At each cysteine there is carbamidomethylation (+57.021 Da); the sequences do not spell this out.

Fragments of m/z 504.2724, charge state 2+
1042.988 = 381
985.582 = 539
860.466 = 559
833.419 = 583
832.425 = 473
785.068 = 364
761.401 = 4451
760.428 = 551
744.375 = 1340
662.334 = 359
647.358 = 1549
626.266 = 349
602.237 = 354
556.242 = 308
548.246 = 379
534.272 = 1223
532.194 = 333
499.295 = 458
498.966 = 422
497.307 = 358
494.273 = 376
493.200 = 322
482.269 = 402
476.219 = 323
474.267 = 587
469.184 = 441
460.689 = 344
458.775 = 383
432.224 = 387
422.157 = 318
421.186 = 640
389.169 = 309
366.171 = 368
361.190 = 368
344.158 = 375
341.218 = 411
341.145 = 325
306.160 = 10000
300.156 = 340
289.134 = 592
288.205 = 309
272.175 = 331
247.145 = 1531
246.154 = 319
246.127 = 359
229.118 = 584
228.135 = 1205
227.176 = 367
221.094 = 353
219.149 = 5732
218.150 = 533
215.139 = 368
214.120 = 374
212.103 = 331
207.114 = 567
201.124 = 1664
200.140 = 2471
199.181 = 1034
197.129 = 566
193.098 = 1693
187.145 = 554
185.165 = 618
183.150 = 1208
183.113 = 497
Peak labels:
y2: 306.160
y3: 421.186
y4: 534.272
y5: 647.358
y6: 761.401
y7: 860.466
b2: 247.145
b3: 361.190
b4: 474.267
b7: 833.419
y2-NH3: 289.134
y6-NH3: 744.375
b3-NH3: 344.158
a2: 219.149
int(LL-CO): 199.181
int(NL-CO): 200.140
int(LD-CO): 201.124
int(VN): 214.120
int(LL): 227.176
int(NL): 228.135
int(LD): 229.118
int(NLL): 341.218
Proposed peptide: FVNLLDMR (almost certain, 99%)
Modified residues: none | Chemical formula: C45H74N12O12S | Cleavages seen: 7 of 7 | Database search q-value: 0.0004 | Neutral mass: 1006.530 Da | Stretches of unproven order: none

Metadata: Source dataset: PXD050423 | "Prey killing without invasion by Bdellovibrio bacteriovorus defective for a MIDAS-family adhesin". Recorded for this sample: organism: Escherichia coli prey with Bdellovibrio bacteriovorus predator; strain: B. bacteriovorus HD100 Δbd0875 on E. coli S17-1; material: empty bdelloplasts enriched by Percoll gradient; genotype: predator deletion of bd0875 (MIDAS adhesin). Protease: trypsin. How were the spectra acquired? On Q Exactive, using HCD.